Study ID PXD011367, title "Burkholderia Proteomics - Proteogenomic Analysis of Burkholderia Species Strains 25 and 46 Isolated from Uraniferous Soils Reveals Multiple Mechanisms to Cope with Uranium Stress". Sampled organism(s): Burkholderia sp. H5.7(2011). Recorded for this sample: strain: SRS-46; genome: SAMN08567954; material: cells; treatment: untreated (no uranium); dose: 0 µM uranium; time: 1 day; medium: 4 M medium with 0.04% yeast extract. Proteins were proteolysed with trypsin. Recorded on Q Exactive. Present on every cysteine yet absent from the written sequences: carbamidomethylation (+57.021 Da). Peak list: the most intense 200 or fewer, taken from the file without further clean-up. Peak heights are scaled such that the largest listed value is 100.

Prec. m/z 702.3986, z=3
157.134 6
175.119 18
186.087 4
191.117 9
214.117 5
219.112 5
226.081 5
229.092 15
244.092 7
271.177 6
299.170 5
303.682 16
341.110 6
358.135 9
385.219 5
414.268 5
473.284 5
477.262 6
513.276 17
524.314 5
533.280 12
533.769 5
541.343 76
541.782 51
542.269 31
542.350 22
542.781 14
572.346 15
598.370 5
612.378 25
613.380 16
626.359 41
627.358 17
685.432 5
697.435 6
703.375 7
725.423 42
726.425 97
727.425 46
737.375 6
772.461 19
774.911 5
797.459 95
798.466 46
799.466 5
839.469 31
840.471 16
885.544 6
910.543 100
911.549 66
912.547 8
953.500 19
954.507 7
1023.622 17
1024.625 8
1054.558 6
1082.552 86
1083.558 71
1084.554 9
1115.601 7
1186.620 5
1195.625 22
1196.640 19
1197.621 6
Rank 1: RVEQIVNNEILANAPGIVR
Estimated probability: 0.99
Alternative assignments: none found
PTMs: none
Elemental formula: C91H157N29O28
Matched intensity: 84%
Cleavages seen: 13 of 18
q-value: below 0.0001
Assignments: y1 175.119; y5 541.343; y5^2+ 271.177; y6 612.378; y7 726.425; y8 797.459; y9 910.543; y10 1023.622; b3 385.219; b4 513.276; b5 626.359; b6 725.423; b7 839.469; b8 953.500; b8^2+ 477.262; b9 1082.552; b9^2+ 541.782; b10 1195.625; y5-17 524.314; a6 697.435; a9 1054.558; int(AN) 186.087; int(VN) 214.117; int(NE-18) 226.081; int(NN) 229.092; int(NE) 244.092; int(LAN) 299.170; int(NNE) 358.135; y5 isotope 542.350; y6 isotope 613.380; b5 isotope 627.358; y7 isotope 727.425; y8 isotope 798.466; y8 2nd isotope 799.466; b7 isotope 840.471; y9 isotope 911.549; y9 2nd isotope 912.547; b8 isotope 954.507; y10 isotope 1024.625; b9 isotope 1083.558; b9 2nd isotope 1084.554